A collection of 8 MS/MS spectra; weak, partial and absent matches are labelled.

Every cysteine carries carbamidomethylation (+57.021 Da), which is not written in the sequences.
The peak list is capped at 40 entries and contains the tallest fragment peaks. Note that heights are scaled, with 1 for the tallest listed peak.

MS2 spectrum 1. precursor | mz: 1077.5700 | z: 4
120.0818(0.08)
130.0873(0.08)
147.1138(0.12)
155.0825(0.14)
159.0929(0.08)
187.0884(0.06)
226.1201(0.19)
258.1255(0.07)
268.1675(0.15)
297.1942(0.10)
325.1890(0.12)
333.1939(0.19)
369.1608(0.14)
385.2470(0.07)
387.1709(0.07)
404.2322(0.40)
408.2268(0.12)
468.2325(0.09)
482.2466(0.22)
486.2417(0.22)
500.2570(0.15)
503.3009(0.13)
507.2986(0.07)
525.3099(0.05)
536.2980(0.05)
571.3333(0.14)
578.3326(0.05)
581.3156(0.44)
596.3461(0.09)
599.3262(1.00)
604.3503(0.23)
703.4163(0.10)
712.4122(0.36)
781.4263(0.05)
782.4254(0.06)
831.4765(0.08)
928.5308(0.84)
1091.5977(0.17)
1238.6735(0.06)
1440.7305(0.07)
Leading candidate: KAAPSVTLFPPSSEELQAN[Deamidated]KATLVCLISDFYPGAVTVAWK
Probability: 0.45
Lower-ranked matches: KAAPSVTLFPPSSEELQ[Deamidated]ANKATLVCLISDFYPGAVTVAWK (prob. 0.25); KAAPSVTLFPPSSEELQANKATLVCLISDFYPGAVTVAWK as its M+1 isotope (prob. 0.15)
Annotation under the best match:
120.0818(0.08) F immonium
130.0873(0.08) y1-NH3+
147.1138(0.12) y1+
155.0825(0.14) ?
159.0929(0.08) W immonium
187.0884(0.06) ?
226.1201(0.19) int. PGA
258.1255(0.07) ?
268.1675(0.15) ?
297.1942(0.10) ?
325.1890(0.12) int. PGAV
333.1939(0.19) y2+
369.1608(0.14) ?
385.2470(0.07) int. ATLV
387.1709(0.07) ?
404.2322(0.40) y3+
408.2268(0.12) ?
468.2325(0.09) ?
482.2466(0.22) ?
486.2417(0.22) ?
500.2570(0.15) ?
503.3009(0.13) y4+
507.2986(0.07) ?
525.3099(0.05) int. PGAVTV
536.2980(0.05) ?
571.3333(0.14) ?
578.3326(0.05) ?
581.3156(0.44) ?
596.3461(0.09) ?
599.3262(1.00) ?
604.3503(0.23) y5+
703.4163(0.10) y6+
712.4122(0.36) ?
781.4263(0.05) ?
782.4254(0.06) ?
831.4765(0.08) y8+
928.5308(0.84) y9+
1091.5977(0.17) y10+
1238.6735(0.06) y11+
1440.7305(0.07) y13+

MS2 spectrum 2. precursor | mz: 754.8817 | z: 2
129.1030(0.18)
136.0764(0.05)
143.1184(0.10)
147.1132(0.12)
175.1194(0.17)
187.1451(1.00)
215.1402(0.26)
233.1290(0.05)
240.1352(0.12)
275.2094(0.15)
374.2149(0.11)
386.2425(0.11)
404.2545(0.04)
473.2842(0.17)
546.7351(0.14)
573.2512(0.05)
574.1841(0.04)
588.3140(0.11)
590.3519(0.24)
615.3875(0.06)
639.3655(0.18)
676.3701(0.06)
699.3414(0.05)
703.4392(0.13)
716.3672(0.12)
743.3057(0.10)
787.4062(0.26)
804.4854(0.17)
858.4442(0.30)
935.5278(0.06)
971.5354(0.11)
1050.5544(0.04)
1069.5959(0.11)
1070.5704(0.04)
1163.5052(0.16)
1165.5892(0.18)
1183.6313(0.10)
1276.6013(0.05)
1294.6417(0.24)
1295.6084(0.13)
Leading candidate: TLEDDMTISVEKK
Probability: 0.99
Lower-ranked matches: none found
Precursor mass error: +3.2 ppm; Protein's organism: Homo sapiens
Annotation:
129.1030(0.18) y1-H2O+
136.0764(0.05) ?
143.1184(0.10) ?
147.1132(0.12) y1+
175.1194(0.17) ?
187.1451(1.00) a2+
215.1402(0.26) b2+
233.1290(0.05) ?
240.1352(0.12) ?
275.2094(0.15) y2+
374.2149(0.11) ?
386.2425(0.11) y3-H2O+
404.2545(0.04) y3+
473.2842(0.17) ?
546.7351(0.14) ?
573.2512(0.05) ?
574.1841(0.04) ?
588.3140(0.11) ?
590.3519(0.24) y5+
615.3875(0.06) ?
639.3655(0.18) ?
676.3701(0.06) ?
699.3414(0.05) ?
703.4392(0.13) y6+
716.3672(0.12) ?
743.3057(0.10) ?
787.4062(0.26) ?
804.4854(0.17) y7+
858.4442(0.30) ?
935.5278(0.06) y8+
971.5354(0.11) ?
1050.5544(0.04) y9+
1069.5959(0.11) ?
1070.5704(0.04) ?
1163.5052(0.16) ?
1165.5892(0.18) y10+
1183.6313(0.10) ?
1276.6013(0.05) y11-H2O+
1294.6417(0.24) y11+
1295.6084(0.13) ?

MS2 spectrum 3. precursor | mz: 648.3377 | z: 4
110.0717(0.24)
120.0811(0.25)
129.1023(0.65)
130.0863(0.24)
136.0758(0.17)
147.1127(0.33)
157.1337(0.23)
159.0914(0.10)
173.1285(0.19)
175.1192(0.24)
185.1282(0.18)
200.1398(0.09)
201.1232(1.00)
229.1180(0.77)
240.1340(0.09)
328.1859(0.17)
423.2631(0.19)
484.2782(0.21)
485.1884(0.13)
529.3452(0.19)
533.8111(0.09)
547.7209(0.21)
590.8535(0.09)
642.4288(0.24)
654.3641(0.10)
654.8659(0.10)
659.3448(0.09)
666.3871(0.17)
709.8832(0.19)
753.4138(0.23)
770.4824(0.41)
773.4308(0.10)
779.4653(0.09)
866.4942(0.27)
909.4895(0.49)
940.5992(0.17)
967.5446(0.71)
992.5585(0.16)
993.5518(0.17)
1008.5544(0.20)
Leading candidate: [Acetyl]-GQMTDLIHTEKDLVTSLKDYIK
Probability: 0.90
Lower-ranked matches: none found
Precursor mass error: -5.5 ppm; Protein's organism: Homo sapiens
Annotation:
110.0717(0.24) H immonium
120.0811(0.25) ?
129.1023(0.65) y1-H2O+
130.0863(0.24) y1-NH3+
136.0758(0.17) Y immonium
147.1127(0.33) y1+
157.1337(0.23) ?
159.0914(0.10) ?
173.1285(0.19) ?
175.1192(0.24) ?
185.1282(0.18) ?
200.1398(0.09) ?
201.1232(1.00) ?
229.1180(0.77) ?
240.1340(0.09) ?
328.1859(0.17) int. DLV
423.2631(0.19) y3+
484.2782(0.21) y8++
485.1884(0.13) ?
529.3452(0.19) ?
533.8111(0.09) y9++
547.7209(0.21) ?
590.8535(0.09) ?
642.4288(0.24) ?
654.3641(0.10) ?
654.8659(0.10) ?
659.3448(0.09) ?
666.3871(0.17) y5+
709.8832(0.19) ?
753.4138(0.23) ?
770.4824(0.41) ?
773.4308(0.10) ?
779.4653(0.09) y6+
866.4942(0.27) y7+
909.4895(0.49) ?
940.5992(0.17) ?
967.5446(0.71) y8+
992.5585(0.16) ?
993.5518(0.17) ?
1008.5544(0.20) y17++

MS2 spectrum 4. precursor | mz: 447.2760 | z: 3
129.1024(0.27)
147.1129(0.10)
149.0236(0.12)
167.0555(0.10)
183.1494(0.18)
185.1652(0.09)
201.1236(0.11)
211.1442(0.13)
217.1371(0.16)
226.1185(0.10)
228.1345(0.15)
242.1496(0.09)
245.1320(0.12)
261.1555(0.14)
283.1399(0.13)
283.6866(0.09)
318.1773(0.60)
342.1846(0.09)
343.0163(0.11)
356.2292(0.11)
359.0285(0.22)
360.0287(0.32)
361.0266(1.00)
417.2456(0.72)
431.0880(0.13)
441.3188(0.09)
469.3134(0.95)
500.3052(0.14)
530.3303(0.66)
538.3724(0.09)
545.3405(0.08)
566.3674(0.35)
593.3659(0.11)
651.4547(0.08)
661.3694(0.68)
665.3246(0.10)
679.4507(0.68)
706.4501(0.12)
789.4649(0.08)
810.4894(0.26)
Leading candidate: KVQIPIMLVGNK
Probability: 0.99
Lower-ranked matches: none found
Precursor mass error: +0.3 ppm; Protein's organism: Homo sapiens
Annotation:
129.1024(0.27) y1-H2O+
147.1129(0.10) y1+
149.0236(0.12) ?
167.0555(0.10) ?
183.1494(0.18) ?
185.1652(0.09) ?
201.1236(0.11) ?
211.1442(0.13) b2-NH3+
217.1371(0.16) int. IM-CO
226.1185(0.10) ?
228.1345(0.15) int. VQ
242.1496(0.09) int. QI
245.1320(0.12) int. IM
261.1555(0.14) y2+
283.1399(0.13) ?
283.6866(0.09) b5++
318.1773(0.60) y3+
342.1846(0.09) int. PIM
343.0163(0.11) ?
356.2292(0.11) b3+
359.0285(0.22) ?
360.0287(0.32) ?
361.0266(1.00) ?
417.2456(0.72) y4+
431.0880(0.13) ?
441.3188(0.09) a4+
469.3134(0.95) b4+
500.3052(0.14) ?
530.3303(0.66) y5+
538.3724(0.09) a5+
545.3405(0.08) ?
566.3674(0.35) b5+
593.3659(0.11) ?
651.4547(0.08) a6+
661.3694(0.68) y6+
665.3246(0.10) ?
679.4507(0.68) b6+
706.4501(0.12) ?
789.4649(0.08) ?
810.4894(0.26) b7+

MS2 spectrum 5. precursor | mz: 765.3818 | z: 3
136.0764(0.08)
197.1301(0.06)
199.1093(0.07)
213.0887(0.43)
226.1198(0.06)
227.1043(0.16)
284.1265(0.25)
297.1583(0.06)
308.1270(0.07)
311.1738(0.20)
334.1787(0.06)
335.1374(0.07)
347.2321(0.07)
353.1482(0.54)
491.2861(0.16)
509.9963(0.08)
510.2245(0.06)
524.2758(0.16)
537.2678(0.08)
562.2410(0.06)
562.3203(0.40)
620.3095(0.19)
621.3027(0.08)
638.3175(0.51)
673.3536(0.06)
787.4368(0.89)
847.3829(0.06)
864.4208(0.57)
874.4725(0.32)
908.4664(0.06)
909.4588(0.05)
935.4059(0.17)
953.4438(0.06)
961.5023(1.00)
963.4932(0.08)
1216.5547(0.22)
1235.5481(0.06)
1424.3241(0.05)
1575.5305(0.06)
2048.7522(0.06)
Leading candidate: TPEPVNPEPDASVSSPQAGSSLK
Probability: 0.90
Lower-ranked matches: none found
Precursor mass error: +7.0 ppm; Protein's organism: Homo sapiens
Annotation:
136.0764(0.08) ?
197.1301(0.06) int. PV
199.1093(0.07) b2+
213.0887(0.43) int. PD
226.1198(0.06) int. PQ
227.1043(0.16) int. PE
284.1265(0.25) int. PDA
297.1583(0.06) int. PQA
308.1270(0.07) ?
311.1738(0.20) int. PVN
334.1787(0.06) ?
335.1374(0.07) ?
347.2321(0.07) y3+
353.1482(0.54) ?
491.2861(0.16) y5+
509.9963(0.08) ?
510.2245(0.06) int. PEPDA
524.2758(0.16) b5+
537.2678(0.08) int. PEPVN
562.2410(0.06) ?
562.3203(0.40) y6+
620.3095(0.19) b6-H2O+
621.3027(0.08) ?
638.3175(0.51) b6+
673.3536(0.06) y7-NH3+
787.4368(0.89) y8+
847.3829(0.06) b8-NH3+
864.4208(0.57) b8+
874.4725(0.32) y9+
908.4664(0.06) ?
909.4588(0.05) ?
935.4059(0.17) ?
953.4438(0.06) ?
961.5023(1.00) y10+
963.4932(0.08) ?
1216.5547(0.22) b12-H2O+
1235.5481(0.06) ?
1424.3241(0.05) ?
1575.5305(0.06) ?
2048.7522(0.06) ?

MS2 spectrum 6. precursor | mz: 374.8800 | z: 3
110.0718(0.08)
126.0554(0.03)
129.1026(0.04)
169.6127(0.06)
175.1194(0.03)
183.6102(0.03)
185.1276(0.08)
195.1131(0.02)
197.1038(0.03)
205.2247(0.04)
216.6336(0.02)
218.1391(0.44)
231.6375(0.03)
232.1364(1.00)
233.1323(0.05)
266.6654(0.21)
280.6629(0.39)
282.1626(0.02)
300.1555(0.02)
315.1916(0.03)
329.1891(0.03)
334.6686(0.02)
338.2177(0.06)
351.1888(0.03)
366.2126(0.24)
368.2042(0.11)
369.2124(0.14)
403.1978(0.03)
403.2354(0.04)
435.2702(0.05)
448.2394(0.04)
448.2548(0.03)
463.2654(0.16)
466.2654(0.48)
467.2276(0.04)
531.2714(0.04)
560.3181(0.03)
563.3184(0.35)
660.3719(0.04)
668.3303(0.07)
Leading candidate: [Carbamyl]-KHGPPPPPPR
Probability: 0.40
Lower-ranked matches: VLSYVDWIK (prob. 0.05)
Annotation under the best match:
110.0718(0.08) H immonium
126.0554(0.03) ?
129.1026(0.04) ?
169.6127(0.06) ?
175.1194(0.03) y1+
183.6102(0.03) ?
185.1276(0.08) ?
195.1131(0.02) ?
197.1038(0.03) ?
205.2247(0.04) ?
216.6336(0.02) ?
218.1391(0.44) ?
231.6375(0.03) ?
232.1364(1.00) ?
233.1323(0.05) ?
266.6654(0.21) ?
280.6629(0.39) ?
282.1626(0.02) ?
300.1555(0.02) ?
315.1916(0.03) ?
329.1891(0.03) ?
334.6686(0.02) ?
338.2177(0.06) ?
351.1888(0.03) ?
366.2126(0.24) ?
368.2042(0.11) ?
369.2124(0.14) ?
403.1978(0.03) ?
403.2354(0.04) ?
435.2702(0.05) ?
448.2394(0.04) ?
448.2548(0.03) ?
463.2654(0.16) ?
466.2654(0.48) ?
467.2276(0.04) ?
531.2714(0.04) ?
560.3181(0.03) ?
563.3184(0.35) ?
660.3719(0.04) y6+
668.3303(0.07) ?

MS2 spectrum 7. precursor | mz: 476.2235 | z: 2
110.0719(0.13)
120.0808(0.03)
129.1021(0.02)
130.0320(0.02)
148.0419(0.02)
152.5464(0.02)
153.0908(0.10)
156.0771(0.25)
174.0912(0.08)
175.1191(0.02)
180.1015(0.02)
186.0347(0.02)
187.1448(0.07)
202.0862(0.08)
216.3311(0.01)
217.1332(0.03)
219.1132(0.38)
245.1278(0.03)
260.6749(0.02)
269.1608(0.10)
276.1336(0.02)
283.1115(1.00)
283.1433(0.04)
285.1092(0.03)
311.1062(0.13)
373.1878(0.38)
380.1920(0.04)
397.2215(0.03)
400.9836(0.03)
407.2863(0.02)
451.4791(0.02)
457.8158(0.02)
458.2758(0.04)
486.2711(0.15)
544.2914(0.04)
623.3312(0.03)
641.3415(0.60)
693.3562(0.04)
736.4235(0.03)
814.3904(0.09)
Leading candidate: M[Oxidation]YPFQIH
Probability: 0.99
Lower-ranked matches: none found
Precursor mass error: +0.4 ppm; Protein's organism: Homo sapiens
Annotation:
110.0719(0.13) H immonium
120.0808(0.03) F immonium
129.1021(0.02) ?
130.0320(0.02) ?
148.0419(0.02) ?
152.5464(0.02) ?
153.0908(0.10) ?
156.0771(0.25) y1+
174.0912(0.08) ?
175.1191(0.02) ?
180.1015(0.02) ?
186.0347(0.02) ?
187.1448(0.07) ?
202.0862(0.08) ?
216.3311(0.01) ?
217.1332(0.03) int. PF-CO
219.1132(0.38) ?
245.1278(0.03) int. PF
260.6749(0.02) ?
269.1608(0.10) y2+
276.1336(0.02) int. FQ
283.1115(1.00) a2+
283.1433(0.04) ?
285.1092(0.03) ?
311.1062(0.13) b2+
373.1878(0.38) int. PFQ
380.1920(0.04) y3-NH3+
397.2215(0.03) y3+
400.9836(0.03) ?
407.2863(0.02) ?
451.4791(0.02) ?
457.8158(0.02) ?
458.2758(0.04) ?
486.2711(0.15) int. PFQI
544.2914(0.04) y4+
623.3312(0.03) ?
641.3415(0.60) y5+
693.3562(0.04) ?
736.4235(0.03) ?
814.3904(0.09) ?

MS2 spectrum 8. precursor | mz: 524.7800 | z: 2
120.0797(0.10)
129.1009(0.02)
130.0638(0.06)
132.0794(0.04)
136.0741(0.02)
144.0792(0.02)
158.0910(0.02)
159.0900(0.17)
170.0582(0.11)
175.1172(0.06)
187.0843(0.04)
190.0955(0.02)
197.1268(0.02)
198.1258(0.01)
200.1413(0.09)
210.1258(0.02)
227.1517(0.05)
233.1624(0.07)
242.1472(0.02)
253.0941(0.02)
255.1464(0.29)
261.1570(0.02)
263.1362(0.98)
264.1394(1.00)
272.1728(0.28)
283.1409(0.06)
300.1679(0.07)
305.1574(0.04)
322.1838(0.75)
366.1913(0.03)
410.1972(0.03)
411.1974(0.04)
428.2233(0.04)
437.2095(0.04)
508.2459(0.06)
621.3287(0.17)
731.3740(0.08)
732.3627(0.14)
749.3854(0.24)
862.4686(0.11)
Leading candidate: WLQLADFR
Probability: 0.99
Lower-ranked matches: none found
Precursor mass error: -4.5 ppm; Protein's organism: Homo sapiens
Annotation:
120.0797(0.10) F immonium
129.1009(0.02) ?
130.0638(0.06) ?
132.0794(0.04) ?
136.0741(0.02) ?
144.0792(0.02) ?
158.0910(0.02) y1-NH3+
159.0900(0.17) W immonium
170.0582(0.11) ?
175.1172(0.06) y1+
187.0843(0.04) ?
190.0955(0.02) ?
197.1268(0.02) ?
198.1258(0.01) ?
200.1413(0.09) ?
210.1258(0.02) ?
227.1517(0.05) ?
233.1624(0.07) ?
242.1472(0.02) int. LQ
253.0941(0.02) ?
255.1464(0.29) ?
261.1570(0.02) ?
263.1362(0.98) ?
264.1394(1.00) ?
272.1728(0.28) a2+
283.1409(0.06) ?
300.1679(0.07) b2+
305.1574(0.04) y2-NH3+
322.1838(0.75) y2+
366.1913(0.03) y6-H2O++
410.1972(0.03) ?
411.1974(0.04) b3-NH3+
428.2233(0.04) b3+
437.2095(0.04) y3+
508.2459(0.06) y4+
621.3287(0.17) y5+
731.3740(0.08) y6-H2O+
732.3627(0.14) y6-NH3+
749.3854(0.24) y6+
862.4686(0.11) y7+

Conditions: Organism(s): Homo sapiens. Fragmentation technique: HCD.